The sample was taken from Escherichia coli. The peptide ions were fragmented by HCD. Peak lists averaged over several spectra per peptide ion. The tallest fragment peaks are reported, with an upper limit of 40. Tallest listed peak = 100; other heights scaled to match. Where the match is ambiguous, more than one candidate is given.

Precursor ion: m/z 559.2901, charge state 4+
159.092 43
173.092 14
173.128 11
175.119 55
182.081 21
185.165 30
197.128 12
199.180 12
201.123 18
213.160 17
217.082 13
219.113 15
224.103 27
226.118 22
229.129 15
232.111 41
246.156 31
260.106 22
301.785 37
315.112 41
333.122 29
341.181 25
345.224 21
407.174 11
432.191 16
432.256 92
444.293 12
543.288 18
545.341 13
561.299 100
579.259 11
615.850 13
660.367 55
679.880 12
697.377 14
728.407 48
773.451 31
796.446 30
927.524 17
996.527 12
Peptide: ATC[Carbamidomethyl]VFAEPQFRPAVVESVAR
Certainty: 0.99
Other contenders: -
Backbone bonds with an ion: 14 of 19
Protein match: High-affinity zinc uptake system protein ZnuA (znuA, P39172)
Location: 250-269
Protein's organism: Escherichia coli
Identified fragments: y1 at 175.119; y2 at 246.156; y3 at 345.224; y4 at 432.256; y5 at 561.299; y6 at 660.367; y9 at 927.524; y11²⁺ at 615.850; y12²⁺ at 679.880; y13²⁺ at 728.407; b2 at 173.092; b3 at 333.122; b4 at 432.191; b5 at 579.259; y2-NH3 at 229.129; y5-H2O at 543.288; b3-H2O at 315.112; internal-ES at 217.082; internal-FA at 219.113; internal-PQ at 226.118; internal-C[Carbamidomethyl]V-CO at 232.111; internal-C[Carbamidomethyl]V at 260.106; internal-C[Carbamidomethyl]VF at 407.174; internal-PQFRPA at 697.377